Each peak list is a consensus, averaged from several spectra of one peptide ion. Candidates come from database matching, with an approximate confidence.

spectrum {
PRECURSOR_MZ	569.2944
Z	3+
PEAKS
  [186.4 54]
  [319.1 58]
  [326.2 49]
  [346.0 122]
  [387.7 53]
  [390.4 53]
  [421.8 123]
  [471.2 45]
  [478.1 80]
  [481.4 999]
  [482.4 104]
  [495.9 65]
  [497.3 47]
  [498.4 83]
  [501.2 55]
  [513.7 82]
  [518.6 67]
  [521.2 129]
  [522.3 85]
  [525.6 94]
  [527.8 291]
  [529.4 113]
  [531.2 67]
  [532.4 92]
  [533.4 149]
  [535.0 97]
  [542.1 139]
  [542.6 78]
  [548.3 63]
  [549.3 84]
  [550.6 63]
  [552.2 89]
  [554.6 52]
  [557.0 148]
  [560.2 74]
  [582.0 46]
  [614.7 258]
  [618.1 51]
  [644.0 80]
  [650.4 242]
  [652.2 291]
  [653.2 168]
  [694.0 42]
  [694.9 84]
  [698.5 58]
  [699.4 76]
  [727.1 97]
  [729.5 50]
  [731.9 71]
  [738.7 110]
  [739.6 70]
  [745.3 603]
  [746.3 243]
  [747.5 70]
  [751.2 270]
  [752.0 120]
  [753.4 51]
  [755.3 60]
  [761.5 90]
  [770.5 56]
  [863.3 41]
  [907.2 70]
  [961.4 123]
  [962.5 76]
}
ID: GKPM[Oxidation]DTVPLVMMAATK (firm, 99%)
PTMs: oxidation on M4
Formula: C73H128N18O22S3
Calculated mass: 1704.8613 Da
Source protein: L-arabinose-binding periplasmic protein (araF, P02924)
Order not shown by the fragments: G1-V7, M12-A13, A14-K16
Peak annotations: {"319.1": "y3", "421.8": "b8^2", "478.1": "b9^2", "481.4": "y9^2", "521.2": "y5", "527.8": "b10^2", "652.2": "y6", "745.3": "b7", "746.3": "b7 13C", "751.2": "y7", "961.4": "y9", "962.5": "y9 13C"}

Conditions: Source organism: Escherichia coli. Which fragmentation method? CID. Low-resolution MS/MS; allow 0.5 m/z on fragment masses.